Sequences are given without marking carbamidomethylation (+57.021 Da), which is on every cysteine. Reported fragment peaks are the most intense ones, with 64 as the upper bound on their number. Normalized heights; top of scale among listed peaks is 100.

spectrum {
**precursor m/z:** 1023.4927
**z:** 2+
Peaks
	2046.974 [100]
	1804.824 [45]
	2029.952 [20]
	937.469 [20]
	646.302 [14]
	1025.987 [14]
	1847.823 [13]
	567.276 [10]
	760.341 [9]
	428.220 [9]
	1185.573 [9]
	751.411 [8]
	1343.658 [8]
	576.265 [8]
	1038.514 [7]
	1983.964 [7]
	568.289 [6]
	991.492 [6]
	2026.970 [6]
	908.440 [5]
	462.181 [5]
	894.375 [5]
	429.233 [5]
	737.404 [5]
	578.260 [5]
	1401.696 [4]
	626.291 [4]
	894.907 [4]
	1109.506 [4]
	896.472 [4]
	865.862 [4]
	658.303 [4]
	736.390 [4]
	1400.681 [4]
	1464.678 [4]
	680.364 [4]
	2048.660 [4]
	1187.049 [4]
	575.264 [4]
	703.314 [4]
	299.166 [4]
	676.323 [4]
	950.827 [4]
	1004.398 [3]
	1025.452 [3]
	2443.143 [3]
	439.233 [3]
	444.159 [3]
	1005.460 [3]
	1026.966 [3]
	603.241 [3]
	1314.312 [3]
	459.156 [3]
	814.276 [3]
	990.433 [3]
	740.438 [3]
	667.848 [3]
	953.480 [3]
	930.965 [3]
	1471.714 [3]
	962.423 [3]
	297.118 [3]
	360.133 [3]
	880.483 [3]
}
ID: LQWM(+15.99)AGGTFTGEALQYTR
Match probability: 99%
Mods: oxidation on M4
Calculated monoisotopic mass: 2044.9677 Da
Bond coverage: 11 of 17
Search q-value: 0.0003
From protein: Collagen alpha-1(VI) chain (Col6a1, Q04857)
Residues: 693-710
Protein's organism: Mus musculus
Neutral mass: 2044.971 Da
Explained peaks:
y3: 439.23
int QWM(+15.99): 462.18
b4: 575.26
b5: 646.30
y5: 680.36
b6: 703.31
y6: 751.41
b7: 760.34
y8: 937.47
b9-H2O: 990.43
parent-CH4SO²⁺: 991.49
y9: 1038.51
b10: 1109.51
y10: 1185.57
y12: 1343.66
y13: 1400.68
y13 iso1: 1401.70
y14: 1471.71
y16: 1804.82

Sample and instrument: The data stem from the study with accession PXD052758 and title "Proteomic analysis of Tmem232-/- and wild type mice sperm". Source species: Mus musculus. Sample details: material: sperm from caudal epididymis; time: 8 weeks old; multiplexed genotypes: Tmem232 knockout and wild type. The proteins underwent trypsin digestion. The instrument was timsTOF Pro. Multiply charged fragments may be listed at their singly charged m/z, since the data were charge-deconvoluted.